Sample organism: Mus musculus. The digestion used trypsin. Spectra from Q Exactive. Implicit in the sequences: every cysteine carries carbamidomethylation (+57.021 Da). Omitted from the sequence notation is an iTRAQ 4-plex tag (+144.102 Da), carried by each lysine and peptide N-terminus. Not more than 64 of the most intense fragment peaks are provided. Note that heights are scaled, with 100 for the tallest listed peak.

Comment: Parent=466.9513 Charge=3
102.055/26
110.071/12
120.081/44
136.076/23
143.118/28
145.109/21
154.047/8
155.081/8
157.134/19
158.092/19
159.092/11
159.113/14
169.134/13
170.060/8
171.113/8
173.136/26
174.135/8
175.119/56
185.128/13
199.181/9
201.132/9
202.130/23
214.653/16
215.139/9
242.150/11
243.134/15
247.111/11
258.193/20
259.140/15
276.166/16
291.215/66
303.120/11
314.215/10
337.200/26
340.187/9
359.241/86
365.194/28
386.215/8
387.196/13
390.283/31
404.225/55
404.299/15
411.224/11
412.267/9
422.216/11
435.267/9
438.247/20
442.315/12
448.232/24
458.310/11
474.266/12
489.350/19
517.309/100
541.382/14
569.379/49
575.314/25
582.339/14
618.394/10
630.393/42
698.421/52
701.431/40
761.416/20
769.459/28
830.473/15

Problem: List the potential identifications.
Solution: LTPLEALLQTR
Confidence: near certain
Competing matches: none close

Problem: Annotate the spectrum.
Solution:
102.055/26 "imm(E)"
110.071/12 "unassigned"
120.081/44 "unassigned"
136.076/23 "unassigned"
143.118/28 "unassigned"
145.109/21 "cleaved tag"
154.047/8 "unassigned"
155.081/8 "unassigned"
157.134/19 "AL-CO internal"
158.092/19 "y1-NH3"
159.092/11 "unassigned"
159.113/14 "unassigned"
169.134/13 "unassigned"
170.060/8 "unassigned"
171.113/8 "unassigned"
173.136/26 "unassigned"
174.135/8 "unassigned"
175.119/56 "y1"
185.128/13 "AL internal"
199.181/9 "unassigned"
201.132/9 "unassigned"
202.130/23 "unassigned"
214.653/16 "unassigned"
215.139/9 "LE-CO internal"
242.150/11 "LQ internal"
243.134/15 "LE internal"
247.111/11 "unassigned"
258.193/20 "b1"
259.140/15 "y2-NH3"
276.166/16 "y2"
291.215/66 "unassigned"
303.120/11 "unassigned"
314.215/10 "unassigned"
337.200/26 "unassigned"
340.187/9 "PLE internal"
359.241/86 "b2"
365.194/28 "unassigned"
386.215/8 "y3-H2O"
387.196/13 "y3-NH3"
390.283/31 "unassigned"
404.225/55 "y3"
404.299/15 "unassigned"
411.224/11 "PLEA internal"
412.267/9 "unassigned"
422.216/11 "unassigned"
435.267/9 "unassigned"
438.247/20 "unassigned"
442.315/12 "unassigned"
448.232/24 "unassigned"
458.310/11 "unassigned"
474.266/12 "unassigned"
489.350/19 "unassigned"
517.309/100 "y4"
541.382/14 "a4"
569.379/49 "b4"
575.314/25 "unassigned"
582.339/14 "unassigned"
618.394/10 "unassigned"
630.393/42 "y5"
698.421/52 "b5"
701.431/40 "y6"
761.416/20 "unassigned"
769.459/28 "b6"
830.473/15 "y7"

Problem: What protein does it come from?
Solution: Dual E2 ubiquitin-conjugating enzyme/E3 ubiquitin-protein ligase BIRC6 (Birc6, O88738), residues 1490 to 1500.

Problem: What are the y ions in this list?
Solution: y1, y2, y3, y4, y5, y6 and y7.